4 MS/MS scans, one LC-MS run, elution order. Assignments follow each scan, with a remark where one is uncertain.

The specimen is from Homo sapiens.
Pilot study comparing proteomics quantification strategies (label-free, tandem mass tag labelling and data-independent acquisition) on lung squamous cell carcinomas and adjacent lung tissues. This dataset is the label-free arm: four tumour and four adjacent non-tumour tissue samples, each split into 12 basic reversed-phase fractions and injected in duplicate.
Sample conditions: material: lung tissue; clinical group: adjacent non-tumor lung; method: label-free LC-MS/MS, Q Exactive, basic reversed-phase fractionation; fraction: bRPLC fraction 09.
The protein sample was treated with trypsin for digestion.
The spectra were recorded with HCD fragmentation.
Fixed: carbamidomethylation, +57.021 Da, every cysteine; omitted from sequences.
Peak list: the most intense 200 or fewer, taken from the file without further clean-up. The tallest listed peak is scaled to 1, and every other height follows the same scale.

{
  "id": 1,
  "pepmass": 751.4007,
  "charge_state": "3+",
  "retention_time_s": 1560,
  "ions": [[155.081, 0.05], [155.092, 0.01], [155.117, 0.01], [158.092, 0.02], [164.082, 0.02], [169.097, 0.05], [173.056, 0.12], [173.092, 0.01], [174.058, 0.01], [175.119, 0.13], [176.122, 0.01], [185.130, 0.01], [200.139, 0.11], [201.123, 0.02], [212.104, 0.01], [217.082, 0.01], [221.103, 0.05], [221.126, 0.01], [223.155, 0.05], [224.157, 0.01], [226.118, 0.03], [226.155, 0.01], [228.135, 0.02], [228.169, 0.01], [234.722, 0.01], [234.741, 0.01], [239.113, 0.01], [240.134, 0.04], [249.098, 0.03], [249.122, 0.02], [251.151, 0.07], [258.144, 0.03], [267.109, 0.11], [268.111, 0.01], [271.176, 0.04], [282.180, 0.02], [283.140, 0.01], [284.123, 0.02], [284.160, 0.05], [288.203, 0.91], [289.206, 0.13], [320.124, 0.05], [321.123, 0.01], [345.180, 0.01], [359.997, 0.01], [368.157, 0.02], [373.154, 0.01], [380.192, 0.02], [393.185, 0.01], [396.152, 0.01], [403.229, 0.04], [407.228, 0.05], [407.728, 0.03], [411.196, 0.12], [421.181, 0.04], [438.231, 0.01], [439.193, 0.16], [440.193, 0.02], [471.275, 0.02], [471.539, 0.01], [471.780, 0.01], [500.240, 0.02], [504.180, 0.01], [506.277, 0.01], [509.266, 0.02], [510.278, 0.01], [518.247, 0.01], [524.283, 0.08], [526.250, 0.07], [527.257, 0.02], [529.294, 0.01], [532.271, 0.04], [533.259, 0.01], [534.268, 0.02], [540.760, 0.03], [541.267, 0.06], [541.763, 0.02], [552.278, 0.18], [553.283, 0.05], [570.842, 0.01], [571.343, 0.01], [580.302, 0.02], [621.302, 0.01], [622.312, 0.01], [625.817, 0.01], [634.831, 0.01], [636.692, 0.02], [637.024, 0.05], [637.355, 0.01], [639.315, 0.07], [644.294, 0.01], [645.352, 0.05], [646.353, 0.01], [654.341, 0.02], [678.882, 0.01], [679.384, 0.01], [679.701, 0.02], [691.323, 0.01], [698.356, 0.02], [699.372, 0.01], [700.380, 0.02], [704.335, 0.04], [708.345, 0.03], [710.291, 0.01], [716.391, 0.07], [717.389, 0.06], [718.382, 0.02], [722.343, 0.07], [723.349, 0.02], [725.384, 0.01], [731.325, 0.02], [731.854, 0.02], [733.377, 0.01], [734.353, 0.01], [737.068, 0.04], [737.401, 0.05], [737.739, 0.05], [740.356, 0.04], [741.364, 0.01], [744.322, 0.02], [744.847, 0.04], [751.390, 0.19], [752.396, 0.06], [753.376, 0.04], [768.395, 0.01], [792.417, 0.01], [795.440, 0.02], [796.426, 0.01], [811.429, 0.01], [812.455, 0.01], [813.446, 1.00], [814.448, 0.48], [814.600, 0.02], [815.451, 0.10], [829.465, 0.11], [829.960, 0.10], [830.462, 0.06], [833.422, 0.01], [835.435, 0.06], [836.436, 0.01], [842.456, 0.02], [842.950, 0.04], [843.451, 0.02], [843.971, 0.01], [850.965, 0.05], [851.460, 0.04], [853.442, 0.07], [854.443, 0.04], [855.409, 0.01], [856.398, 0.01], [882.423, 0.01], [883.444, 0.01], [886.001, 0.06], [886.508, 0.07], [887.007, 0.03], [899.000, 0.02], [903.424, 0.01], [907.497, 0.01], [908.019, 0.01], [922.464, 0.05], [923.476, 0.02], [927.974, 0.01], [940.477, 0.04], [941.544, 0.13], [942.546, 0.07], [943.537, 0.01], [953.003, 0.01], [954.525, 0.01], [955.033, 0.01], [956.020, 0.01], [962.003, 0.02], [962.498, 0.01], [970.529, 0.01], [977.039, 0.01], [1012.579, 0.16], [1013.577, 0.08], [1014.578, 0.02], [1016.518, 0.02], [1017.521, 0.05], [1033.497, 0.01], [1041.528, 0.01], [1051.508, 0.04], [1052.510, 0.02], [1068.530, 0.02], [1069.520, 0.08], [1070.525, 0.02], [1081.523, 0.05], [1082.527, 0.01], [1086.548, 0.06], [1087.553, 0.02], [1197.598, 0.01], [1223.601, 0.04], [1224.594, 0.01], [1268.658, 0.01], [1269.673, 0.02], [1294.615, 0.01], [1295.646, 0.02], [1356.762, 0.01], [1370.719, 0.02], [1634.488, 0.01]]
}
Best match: ATEHLSTLSEK[Carbamyl]AKPALEDLR, 99%
Calculated monoisotopic mass: 2251.1808 Da
Protein match: Apolipoprotein A-I (APOA1, P02647)
Organism: Homo sapiens
Fragment matches: b2-H2O 155.081, y1-NH3 158.092, int(PA) 169.097, b2 173.092, y1 175.119, y1 iso1 176.122, int(AL) 185.130, int(AK) 200.139, int(LS) 201.123, int(SE) 217.082, int(HL-CO) 223.155, int(HL-CO) iso1 224.157, int(KP) 226.155, int(EH-CO) 239.113, int(EH-H2O) 249.098, int(HL) 251.151, int(EH) 267.109, int(EH) iso1 268.111, y2-NH3 271.176, int(PAL) 282.180, b3-H2O 284.123, y2 288.203, y2 iso1 289.206, int(TEH) 368.157, int(EHL) 380.192, y3 403.229, y7^2+ 407.228, y7^2+ iso1 407.728, a4 411.196, b4-H2O 421.181, b4 439.193, b4 iso1 440.193, y8^2+ 471.275, y8^2+ iso1 471.780, a5 524.283, b10-H2O^2+ 526.250, y4 532.271, b5-H2O 534.268, b5 552.278, b5 iso1 553.283, b6-H2O 621.302, b6 639.315, y5 645.352, y5 iso1 646.353, y6-NH3 699.372, y12^2+ 700.380, y6 716.391, y6 iso1 717.389, b7-H2O 722.343, b7-H2O iso1 723.349, b7 740.356, b7 iso1 741.364, y7-H2O 795.440, y7-NH3 796.426, y7 813.446, y7 iso1 814.448, y7 iso2 815.451, b8-H2O 835.435, b8-H2O iso1 836.436, y15-NH3^2+ 842.456, y15^2+ 850.965, y15^2+ iso1 851.460, b8 853.442, b8 iso1 854.443, y16-NH3^2+ 899.000, y16^2+ 907.497, b9-H2O 922.464, b9 940.477, y8 941.544, y8 iso1 942.546, y9 1012.579, y9 iso1 1013.577, y9 iso2 1014.578, a10 1041.528, b10-H2O 1051.508, b10-H2O iso1 1052.510, b10 1069.520, b10 iso1 1070.525, b11-NH3 1223.601, b12-NH3 1294.615

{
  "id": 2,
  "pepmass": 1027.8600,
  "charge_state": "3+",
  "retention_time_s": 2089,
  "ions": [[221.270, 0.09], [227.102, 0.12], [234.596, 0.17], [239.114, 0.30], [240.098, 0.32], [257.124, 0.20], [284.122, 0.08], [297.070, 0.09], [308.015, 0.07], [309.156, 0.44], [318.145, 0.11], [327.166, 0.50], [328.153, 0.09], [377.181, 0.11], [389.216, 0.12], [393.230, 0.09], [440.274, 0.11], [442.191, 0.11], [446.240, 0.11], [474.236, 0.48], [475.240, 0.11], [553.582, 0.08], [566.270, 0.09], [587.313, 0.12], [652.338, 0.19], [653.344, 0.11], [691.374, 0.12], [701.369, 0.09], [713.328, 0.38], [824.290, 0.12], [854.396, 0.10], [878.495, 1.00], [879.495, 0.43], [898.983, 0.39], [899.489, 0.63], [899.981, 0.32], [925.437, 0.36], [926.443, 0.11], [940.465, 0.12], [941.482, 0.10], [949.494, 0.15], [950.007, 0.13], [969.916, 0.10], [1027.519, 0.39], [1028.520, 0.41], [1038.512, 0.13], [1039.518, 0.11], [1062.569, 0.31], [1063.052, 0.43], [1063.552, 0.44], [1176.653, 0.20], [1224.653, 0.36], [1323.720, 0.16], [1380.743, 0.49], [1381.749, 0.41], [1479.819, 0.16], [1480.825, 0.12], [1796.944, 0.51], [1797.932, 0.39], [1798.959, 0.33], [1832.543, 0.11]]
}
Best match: QQPTQFINPETPGYVGFANLPNQVHRK as its M+1 isotope, 70%; or QQPTQFIN[Deamidated]PETPGYVGFANLPNQVHRK, 10%; or QQPTQ[Deamidated]FINPETPGYVGFANLPNQVHRK, 5%
Protein match: Septin-2 (SEPTIN2, Q15019)
Organism: Homo sapiens
Fragment matches (first sequence): int(PE) 227.102, b2-H2O 239.114, b2-NH3 240.098, b2 257.124, int(QPT-H2O) 309.156, int(PGY) 318.145, int(QPT) 327.166, int(TQF) 377.181, int(QFI) 389.216, y3 440.274, int(NPET) 442.191, int(FANL) 446.240, int(PTQF) 474.236, int(PTQF) iso1 475.240, int(PTQFI) 587.313, b6-NH3 713.328, y7 878.495, y7 iso1 879.495, y16^2+ 898.983, y16^2+ iso1 899.489, b8-NH3 940.465, y17^2+ 949.494, precursor^3+ 1027.519, y19^2+ 1062.569, y10 1176.653, y11 1323.720, y12 1380.743, y12 iso1 1381.749, y13 1479.819, y13 iso1 1480.825, y16 1796.944, y16 iso1 1797.932

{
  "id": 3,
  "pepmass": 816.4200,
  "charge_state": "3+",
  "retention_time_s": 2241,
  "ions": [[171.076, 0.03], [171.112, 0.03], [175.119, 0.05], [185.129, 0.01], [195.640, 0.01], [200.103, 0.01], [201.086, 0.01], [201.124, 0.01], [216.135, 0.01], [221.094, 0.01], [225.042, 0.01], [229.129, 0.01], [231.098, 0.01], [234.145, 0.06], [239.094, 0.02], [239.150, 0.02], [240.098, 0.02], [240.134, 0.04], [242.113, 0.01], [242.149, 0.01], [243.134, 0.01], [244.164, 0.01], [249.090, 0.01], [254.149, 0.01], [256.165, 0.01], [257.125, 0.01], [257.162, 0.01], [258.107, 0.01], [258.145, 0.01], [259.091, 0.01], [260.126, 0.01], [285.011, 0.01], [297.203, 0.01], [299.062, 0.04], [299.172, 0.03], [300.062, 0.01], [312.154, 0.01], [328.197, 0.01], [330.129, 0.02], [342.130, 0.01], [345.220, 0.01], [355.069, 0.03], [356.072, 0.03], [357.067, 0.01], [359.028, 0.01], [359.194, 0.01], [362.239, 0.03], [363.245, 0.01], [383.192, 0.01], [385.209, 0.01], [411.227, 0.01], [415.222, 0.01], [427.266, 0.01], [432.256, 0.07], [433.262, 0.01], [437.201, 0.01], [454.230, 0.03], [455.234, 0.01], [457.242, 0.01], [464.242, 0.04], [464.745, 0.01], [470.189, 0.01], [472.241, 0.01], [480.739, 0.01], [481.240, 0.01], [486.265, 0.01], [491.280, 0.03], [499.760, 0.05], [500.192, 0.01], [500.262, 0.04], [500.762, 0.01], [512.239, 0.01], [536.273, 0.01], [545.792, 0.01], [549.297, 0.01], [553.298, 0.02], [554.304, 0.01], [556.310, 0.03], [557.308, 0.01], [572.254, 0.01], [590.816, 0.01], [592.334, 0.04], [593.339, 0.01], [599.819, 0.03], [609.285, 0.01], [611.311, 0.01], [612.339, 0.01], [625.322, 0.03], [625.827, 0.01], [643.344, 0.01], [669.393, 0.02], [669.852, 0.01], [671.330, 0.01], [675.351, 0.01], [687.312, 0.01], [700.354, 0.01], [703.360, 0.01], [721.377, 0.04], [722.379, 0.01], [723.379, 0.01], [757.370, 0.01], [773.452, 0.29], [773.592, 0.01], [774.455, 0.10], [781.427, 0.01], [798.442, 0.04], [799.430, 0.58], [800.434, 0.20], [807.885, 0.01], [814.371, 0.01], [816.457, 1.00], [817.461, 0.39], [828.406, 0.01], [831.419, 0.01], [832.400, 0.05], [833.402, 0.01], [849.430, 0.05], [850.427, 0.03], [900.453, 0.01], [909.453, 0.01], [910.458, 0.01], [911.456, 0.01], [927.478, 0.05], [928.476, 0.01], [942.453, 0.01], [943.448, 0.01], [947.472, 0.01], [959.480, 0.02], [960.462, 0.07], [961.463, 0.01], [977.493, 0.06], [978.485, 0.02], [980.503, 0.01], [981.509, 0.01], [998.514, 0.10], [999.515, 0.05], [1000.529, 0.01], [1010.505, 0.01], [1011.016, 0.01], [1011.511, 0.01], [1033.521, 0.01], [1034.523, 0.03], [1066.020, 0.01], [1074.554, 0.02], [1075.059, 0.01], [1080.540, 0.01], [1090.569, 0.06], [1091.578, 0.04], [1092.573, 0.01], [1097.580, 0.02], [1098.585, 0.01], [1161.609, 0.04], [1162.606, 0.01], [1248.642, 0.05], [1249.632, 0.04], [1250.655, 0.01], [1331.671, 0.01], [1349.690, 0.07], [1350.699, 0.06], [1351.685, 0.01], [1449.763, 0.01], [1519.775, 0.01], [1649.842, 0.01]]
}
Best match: VAQKELEEAVTSALQQETEKSK as its M+1 isotope, 90%
Calculated monoisotopic mass: 2445.2599 Da
Protein match: Microtubule-actin cross-linking factor 1, isoforms 1/2/3/4/5 (MACF1, Q9UPN3)
Organism: Homo sapiens
Fragment matches: b2 171.112, int(AL) 185.129, int(AQ) 200.103, int(EA) 201.086, int(VT) 201.124, y2-H2O 216.135, int(QQ-CO) 229.129, int(ET) 231.098, y2 234.145, int(QE-H2O) 240.098, int(KE-H2O) 240.134, int(TSA-H2O) 242.113, int(LQ) 242.149, int(EL) 243.134, int(QQ) 257.125, int(QK) 257.162, int(QE) 258.107, int(KE) 258.145, int(EE) 259.091, int(TSA) 260.126, b3 299.172, int(AQK) 328.197, int(EEA) 330.129, int(TEK) 359.194, y3 362.239, y3 iso1 363.245, b4 427.266, int(AQKE) 457.242, b8^2+ 464.242, b8^2+ iso1 464.745, y8-NH3^2+ 480.739, y8-NH3^2+ iso1 481.240, y4 491.280, b9^2+ 499.760, b9^2+ iso1 500.262, b9^2+ iso2 500.762, y9^2+ 545.792, b10^2+ 549.297, b5 556.310, b11-H2O^2+ 590.816, y5 592.334, y5 iso1 593.339, b11^2+ 599.819, b12^2+ 643.344, b6 669.393, b13-H2O^2+ 669.852, y12^2+ 675.351, y6-H2O 703.360, y6 721.377, y6 iso1 722.379, y6 iso2 723.379, b7 798.442, b15^2+ 799.430, y7-H2O 831.419, y7-NH3 832.400, y7-NH3 iso1 833.402, y7 849.430, y7 iso1 850.427, b8-H2O 909.453, b8-NH3 910.458, b8-NH3 iso1 911.456, b8 927.478, b8 iso1 928.476, y8-H2O 959.480, y8-NH3 960.462, y8-NH3 iso1 961.463, y8 977.493, b9-H2O 980.503, b9-H2O iso1 981.509, b9 998.514, b9 iso1 999.515, y18^2+ 1010.505, b19-NH3^2+ 1034.523, y19^2+ 1074.554, y19^2+ iso1 1075.059, b10-NH3 1080.540, y9 1090.569, y9 iso1 1091.578, y9 iso2 1092.573, b10 1097.580, b10 iso1 1098.585, y10 1161.609, y10 iso1 1162.606, y11 1248.642, y12-H2O 1331.671, y12 1349.690, y12 iso1 1350.699, y14 1519.775

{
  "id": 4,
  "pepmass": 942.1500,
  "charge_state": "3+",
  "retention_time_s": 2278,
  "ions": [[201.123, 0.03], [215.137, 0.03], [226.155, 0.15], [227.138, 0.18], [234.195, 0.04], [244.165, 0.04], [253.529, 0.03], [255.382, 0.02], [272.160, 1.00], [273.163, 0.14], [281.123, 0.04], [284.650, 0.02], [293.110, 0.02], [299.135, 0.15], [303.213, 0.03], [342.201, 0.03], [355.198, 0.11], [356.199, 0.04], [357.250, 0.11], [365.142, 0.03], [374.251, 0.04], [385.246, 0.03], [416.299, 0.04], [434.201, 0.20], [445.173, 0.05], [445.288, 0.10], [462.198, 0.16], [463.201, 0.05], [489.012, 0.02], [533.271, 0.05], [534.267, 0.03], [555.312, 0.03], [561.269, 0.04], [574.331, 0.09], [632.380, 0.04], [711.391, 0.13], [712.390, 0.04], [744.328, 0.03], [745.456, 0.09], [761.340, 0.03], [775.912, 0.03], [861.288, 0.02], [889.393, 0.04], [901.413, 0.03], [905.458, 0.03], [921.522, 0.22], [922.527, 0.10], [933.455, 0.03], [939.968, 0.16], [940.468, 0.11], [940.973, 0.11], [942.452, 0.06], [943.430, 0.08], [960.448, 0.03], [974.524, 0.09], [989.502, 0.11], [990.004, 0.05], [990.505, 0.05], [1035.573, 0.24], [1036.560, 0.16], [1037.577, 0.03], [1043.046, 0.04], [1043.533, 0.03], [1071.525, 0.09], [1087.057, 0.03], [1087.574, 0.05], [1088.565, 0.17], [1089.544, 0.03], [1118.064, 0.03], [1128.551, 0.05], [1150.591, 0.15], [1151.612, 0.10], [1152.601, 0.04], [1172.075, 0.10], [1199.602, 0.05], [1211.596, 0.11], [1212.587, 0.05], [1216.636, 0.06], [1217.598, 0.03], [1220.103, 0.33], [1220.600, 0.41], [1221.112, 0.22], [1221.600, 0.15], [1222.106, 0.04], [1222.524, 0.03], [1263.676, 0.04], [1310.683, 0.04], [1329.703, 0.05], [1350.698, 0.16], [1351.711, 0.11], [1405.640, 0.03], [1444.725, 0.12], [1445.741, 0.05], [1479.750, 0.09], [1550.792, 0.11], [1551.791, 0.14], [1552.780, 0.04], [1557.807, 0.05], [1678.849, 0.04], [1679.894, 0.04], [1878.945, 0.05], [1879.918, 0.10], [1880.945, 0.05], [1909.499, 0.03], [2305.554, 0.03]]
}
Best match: TGLIPSNYVAEQAESIDNPLHEAAKR as its M+1 isotope, 90%
Calculated monoisotopic mass: 2822.4199 Da
Protein match: Osteoclast-stimulating factor 1 (OSTF1, Q92882)
Organism: Homo sapiens
Fragment matches: int(SI) 201.123, a3 244.165, b3 272.160, b3 iso1 273.163, int(PSN-H2O) 281.123, int(PSN) 299.135, y2 303.213, a4 357.250, y3 374.251, b4 385.246, y4 445.288, int(PSNY) 462.198, int(PSNY) iso1 463.201, int(PSNYV) 561.269, y5 574.331, y6 711.391, y6 iso1 712.390, y8 921.522, y8 iso1 922.527, y17^2+ 939.968, y17^2+ iso1 940.468, y17^2+ iso2 940.973, y18^2+ 989.502, y18^2+ iso1 990.004, y18^2+ iso2 990.505, y9 1035.573, b11-NH3 1128.551, y10 1150.591, y22-NH3^2+ 1211.596, y22^2+ 1220.103, y22^2+ iso1 1220.600, y22^2+ iso2 1221.112, y11 1263.676, y12 1350.698, y12 iso1 1351.711, y13 1479.750, y14 1550.792, y14 iso1 1551.791, y15 1678.849, y17 1878.945